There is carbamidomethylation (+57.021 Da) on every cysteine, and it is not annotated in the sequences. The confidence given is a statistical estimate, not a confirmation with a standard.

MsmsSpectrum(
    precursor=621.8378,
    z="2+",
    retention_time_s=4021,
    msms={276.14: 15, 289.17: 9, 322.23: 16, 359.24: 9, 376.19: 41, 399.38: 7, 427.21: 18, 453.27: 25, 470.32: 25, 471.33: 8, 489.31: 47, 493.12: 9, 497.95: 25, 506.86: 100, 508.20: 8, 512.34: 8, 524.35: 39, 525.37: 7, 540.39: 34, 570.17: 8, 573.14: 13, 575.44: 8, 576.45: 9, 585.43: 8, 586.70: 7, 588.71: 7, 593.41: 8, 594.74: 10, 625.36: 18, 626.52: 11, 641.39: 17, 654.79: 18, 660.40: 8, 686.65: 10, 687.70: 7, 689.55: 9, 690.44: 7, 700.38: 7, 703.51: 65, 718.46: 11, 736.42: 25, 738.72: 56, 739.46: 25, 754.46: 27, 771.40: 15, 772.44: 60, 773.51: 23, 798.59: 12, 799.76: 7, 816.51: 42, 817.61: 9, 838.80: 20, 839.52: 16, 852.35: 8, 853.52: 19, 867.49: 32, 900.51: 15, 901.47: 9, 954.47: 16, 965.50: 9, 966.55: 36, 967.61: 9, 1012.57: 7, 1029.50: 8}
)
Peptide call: DDPVLTLLSNR
Confidence: very high, 99%
Alternatives: n/a
Elemental formula: C53H91N15O19 | Error: -0.4 ppm | Bond coverage: 7 of 10
Ions assigned:
m/z 289.17: y2 +NR
m/z 376.19: y3 +S
m/z 489.31: y4 +L
m/z 703.51: y6 +TL
m/z 816.51: y7 +L
m/z 1012.57: y9 +PV
m/z 506.86: y9^2+
m/z 427.21: b4
m/z 540.39: b5 +L
m/z 641.39: b6 +T
m/z 754.46: b7 +L
m/z 867.49: b8 +L
m/z 954.47: b9 +S
m/z 359.24: y3-17
m/z 585.43: y5-17
m/z 736.42: b7-18
m/z 512.34: a5
m/z 839.52: a8
m/z 817.61: y7 isotope

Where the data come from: Species listed for the study: Mus musculus and Rattus norvegicus. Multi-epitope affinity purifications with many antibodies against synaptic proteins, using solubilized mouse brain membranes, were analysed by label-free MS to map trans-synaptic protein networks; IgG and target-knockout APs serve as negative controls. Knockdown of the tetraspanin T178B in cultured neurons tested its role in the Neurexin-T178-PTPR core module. Recorded for this sample: material: brain membrane fraction; genotype: NRX3 knockout; treatment: affinity purification with anti-NRX3; method: Orbitrap Elite, CID top10. Protein digestion was performed with trypsin. Acquired with CID fragmentation. Fragment masses are of low resolution, good to about 0.5 m/z.